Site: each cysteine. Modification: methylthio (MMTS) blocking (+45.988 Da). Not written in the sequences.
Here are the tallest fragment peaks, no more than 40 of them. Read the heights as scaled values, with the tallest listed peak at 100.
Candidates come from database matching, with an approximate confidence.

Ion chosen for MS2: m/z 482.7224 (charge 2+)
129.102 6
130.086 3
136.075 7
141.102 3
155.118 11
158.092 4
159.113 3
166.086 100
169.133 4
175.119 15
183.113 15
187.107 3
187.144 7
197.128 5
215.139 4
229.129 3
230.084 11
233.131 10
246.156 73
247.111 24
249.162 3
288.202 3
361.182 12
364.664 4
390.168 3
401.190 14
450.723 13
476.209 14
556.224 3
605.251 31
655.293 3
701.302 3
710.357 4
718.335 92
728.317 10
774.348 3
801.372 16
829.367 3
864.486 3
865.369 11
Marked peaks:
158.092,y1-NH3
175.119,y1
183.113,b2-CH4SO
229.129,y2-NH3
246.156,y2
247.111,b2
361.182,y3
390.168,int. M(+15.99)LE
450.723,prec-CH4SO++
476.209,y4
605.251,y5
655.293,b6-CH4SO
701.302,y6-NH3
718.335,y6
801.372,y7-CH4SO
865.369,y7
Suggested sequence: VM(+15.99)LEDDAR, 99%
Modifications: oxidation on M2
Error: -3.0 ppm
Matched intensity: 60%
Backbone bonds with an ion: 7 of 7
Measured neutral mass: 963.430 Da

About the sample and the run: In terms of species, the sample is from Marchantia polymorpha. Peptides were generated by digestion with trypsin. Acquisition: HCD on Orbitrap Exploris 480.